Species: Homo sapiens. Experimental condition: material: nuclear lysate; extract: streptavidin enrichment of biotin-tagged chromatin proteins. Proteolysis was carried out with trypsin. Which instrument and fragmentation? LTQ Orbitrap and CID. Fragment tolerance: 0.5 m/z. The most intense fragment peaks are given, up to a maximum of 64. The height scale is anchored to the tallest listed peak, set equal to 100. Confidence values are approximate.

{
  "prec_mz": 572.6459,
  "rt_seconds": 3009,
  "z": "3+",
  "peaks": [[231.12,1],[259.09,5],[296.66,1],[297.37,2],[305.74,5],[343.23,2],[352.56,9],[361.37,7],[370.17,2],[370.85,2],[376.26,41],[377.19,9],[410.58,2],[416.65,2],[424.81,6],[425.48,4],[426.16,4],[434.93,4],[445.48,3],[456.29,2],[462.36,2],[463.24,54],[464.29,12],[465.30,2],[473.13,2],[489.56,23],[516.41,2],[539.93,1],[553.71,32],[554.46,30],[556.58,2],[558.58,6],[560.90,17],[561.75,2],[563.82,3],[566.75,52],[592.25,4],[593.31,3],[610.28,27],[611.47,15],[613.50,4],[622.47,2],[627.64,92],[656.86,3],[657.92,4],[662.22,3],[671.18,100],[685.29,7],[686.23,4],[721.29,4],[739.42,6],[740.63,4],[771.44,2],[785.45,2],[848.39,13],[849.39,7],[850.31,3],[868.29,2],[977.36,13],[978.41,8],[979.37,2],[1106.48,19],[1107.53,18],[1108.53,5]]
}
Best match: [+229.1629]-IINDYEEFSK[+229.1629]
Probability correct: 0.99
Other contenders: none found
Modifications: a TMT 6/10/11-plex tag on the N-terminus and a TMT 6/10/11-plex tag on K10
Chemical formula: C73[13C]8H124N14[15N]2O24
Share of listed intensity explained: 75%
Cleavages seen: 8 of 9
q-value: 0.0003
From protein: Caspase-8 (CASP8, Q14790)
Precursor neutral mass: 1714.916 Da
Order not shown by the fragments: N3-D4
Peak labels:
mz,ion
376.26,y1
463.24,y2
610.28,y3
305.74,y3^2
739.42,y4
370.17,y4^2
434.93,y5^2
343.23,b1
456.29,b2
685.29,b4
848.39,b5
424.81,b5^2
977.36,b6
489.56,b6^2
1106.48,b7
553.71,b7^2
627.64,b8^2
671.18,b9^2
592.25,y3-H2O
721.29,y4-H2O
566.75,prec-H2O^3
377.19,y1 isotope
464.29,y2 isotope
686.23,b4 isotope
849.39,b5 isotope
978.41,b6 isotope